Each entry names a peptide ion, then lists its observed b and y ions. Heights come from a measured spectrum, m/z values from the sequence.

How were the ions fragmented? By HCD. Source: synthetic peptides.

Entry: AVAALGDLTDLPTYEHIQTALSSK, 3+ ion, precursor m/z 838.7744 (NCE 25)
[147.113]=14 y1
[171.113]=42 b2
[242.150]=71 b3
[313.187]=100 b4
[321.177]=15 y3
[426.271]=34 b5
[434.261]=11 y4
[483.293]=9 b6
[638.830]=29 y11++
[711.404]=14 b8
[734.404]=13 y7
[737.880]=40 y13++
[794.422]=24 y14++
[834.417]=15 b16++
[851.936]=17 y15++
[902.460]=51 y16++
[959.002]=31 y17++
[1016.515]=25 y18++
[1045.026]=87 y19++
[1101.568]=35 y20++
[1276.653]=16 y11
[1474.754]=19 y13

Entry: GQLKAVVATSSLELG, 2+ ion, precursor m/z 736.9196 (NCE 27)
[186.087]=23 b2
[189.123]=78 y2
[299.171]=22 b3
[318.166]=21 y3
[384.242]=16 b8++
[427.266]=7 b4
[431.250]=4 y4
[434.766]=100 b9++
[478.282]=7 b10++
[498.303]=21 b5
[521.798]=13 b11++
[578.340]=29 b12++
[597.372]=73 b6
[605.314]=4 y6
[642.862]=80 b13++
[696.440]=97 b7
[699.404]=13 b14++
[706.362]=8 y7
[767.477]=76 b8
[777.399]=11 y8
[868.525]=52 b9
[876.467]=9 y9
[955.557]=30 b10
[1042.589]=68 b11
[1155.673]=28 b12
[1284.716]=72 b13

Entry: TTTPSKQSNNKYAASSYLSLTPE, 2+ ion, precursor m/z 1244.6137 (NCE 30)
[203.103]=7 b2
[245.113]=100 y2
[346.161]=40 y3
[488.235]=6 b5
[744.389]=10 b7
[831.421]=7 b8
[915.437]=6 b17++
[945.464]=7 b9
[971.979]=18 b18++
[1015.495]=19 b19++
[1059.506]=9 b10
[1072.037]=14 b20++
[1122.561]=26 b21++
[1187.601]=10 b11
[1421.702]=7 b13
[1492.739]=8 b14

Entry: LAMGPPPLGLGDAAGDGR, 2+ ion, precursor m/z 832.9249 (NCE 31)
[175.119]=6 y1
[185.128]=11 b2
[232.140]=21 y2
[373.190]=5 b4
[475.226]=3 y5
[546.263]=22 y6
[549.781]=9 y12++
[567.296]=4 b6
[598.307]=68 y13++
[646.833]=100 y14++
[675.344]=14 y15++
[718.311]=17 y8
[740.864]=3 y16++
[831.396]=10 y9
[888.417]=21 y10
[1001.501]=5 y11
[1098.554]=46 y12
[1195.607]=65 y13
[1292.659]=20 y14
[1349.681]=17 y15
[1480.721]=5 y16

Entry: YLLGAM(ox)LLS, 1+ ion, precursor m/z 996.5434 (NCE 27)
[277.155]=7 b2
[390.239]=6 b3
[479.253]=21 y4
[518.297]=18 b5
[607.312]=4 y6
[665.333]=88 b6
[720.396]=30 y7
[778.417]=100 b7
[891.501]=45 b8

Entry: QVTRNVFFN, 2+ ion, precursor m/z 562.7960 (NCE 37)
[133.061]=100 y1
[228.134]=7 b2
[280.129]=42 y2
[300.167]=5 b5++
[349.701]=12 b6++
[423.235]=5 b7++
[485.283]=12 b4
[599.326]=34 b5
[698.394]=53 b6
[845.463]=70 b7
[897.458]=36 y7
[992.531]=11 b8

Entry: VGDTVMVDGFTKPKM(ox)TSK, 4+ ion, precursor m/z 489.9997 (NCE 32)
[147.113]=15 y1
[157.097]=6 b2
[234.145]=6 y2
[272.124]=13 b3
[335.193]=5 y3
[354.191]=3 y6++
[373.172]=25 b4
[380.874]=3 y10+++
[418.239]=5 y7++
[419.217]=5 y11+++
[452.239]=2 y12+++
[468.763]=13 y8++
[472.240]=26 b5
[482.228]=6 y4
[495.920]=2 y13+++
[542.297]=9 y9++
[570.808]=66 y10++
[575.285]=7 b16+++
[603.281]=17 b6
[628.321]=100 y11++
[677.855]=48 y12++
[702.349]=4 b7
[707.376]=34 y6
[743.376]=37 y13++
[792.910]=6 y14++
[835.471]=6 y7
[843.434]=2 y15++
[936.518]=6 y8

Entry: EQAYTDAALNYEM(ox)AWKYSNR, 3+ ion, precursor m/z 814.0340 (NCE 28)
[175.119]=9 y1
[258.108]=54 b2
[329.146]=22 b3
[376.194]=10 y3
[539.257]=22 y4
[667.352]=21 y5
[682.309]=21 y10++
[739.330]=23 y11++
[795.872]=39 y12++
[831.391]=39 y13++
[853.432]=7 y6
[866.909]=33 y14++
[924.423]=60 y15++
[974.947]=100 y16++
[1056.478]=42 y17++
[1091.997]=45 y18++
[1200.547]=8 y9
[1240.548]=8 b11
[1477.653]=7 y11

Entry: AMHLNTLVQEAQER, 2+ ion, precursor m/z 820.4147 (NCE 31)
[175.119]=10 y1
[304.162]=3 y2
[340.144]=100 b3
[432.220]=3 y3
[453.228]=22 b4
[503.257]=13 y4
[567.271]=11 b5
[632.300]=8 y5
[668.318]=7 b6
[719.376]=35 y12++
[760.358]=23 y6
[781.403]=6 b7
[784.896]=1 y13++
[859.427]=34 y7
[880.471]=7 b8
[972.511]=23 y8
[1008.530]=1 b9
[1073.559]=27 y9
[1187.601]=71 y10
[1300.686]=38 y11
[1437.745]=2 y12

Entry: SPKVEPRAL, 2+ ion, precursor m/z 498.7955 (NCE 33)
[132.102]=11 y1
[185.092]=21 b2
[203.139]=11 y2
[313.187]=18 b3
[406.753]=52 y7++
[412.255]=18 b4
[455.279]=42 y8++
[456.293]=77 y4
[541.298]=9 b5
[585.336]=51 y5
[684.404]=100 y6
[812.499]=53 y7

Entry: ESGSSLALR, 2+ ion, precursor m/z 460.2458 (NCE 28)
[175.119]=50 y1
[217.082]=11 b2
[288.203]=33 y2
[323.698]=3 y6++
[359.240]=100 y3
[472.324]=63 y4
[559.356]=89 y5
[646.388]=27 y6
[703.410]=75 y7
[790.442]=19 y8

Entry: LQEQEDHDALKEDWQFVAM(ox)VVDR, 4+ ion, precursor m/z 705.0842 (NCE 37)
[175.119]=72 y1
[195.111]=7 y3++
[242.150]=51 b2
[290.146]=15 y2
[353.681]=6 y6++
[371.193]=9 b3
[389.214]=34 y3
[488.283]=49 y4
[635.318]=29 y5
[706.355]=100 y6
[776.350]=7 b13++
[805.424]=31 y7
[869.389]=7 b14++
[933.419]=7 b15++
[952.492]=29 y8
[995.406]=6 b8
[1066.444]=20 b9
[1080.551]=6 y9
[1179.528]=15 b10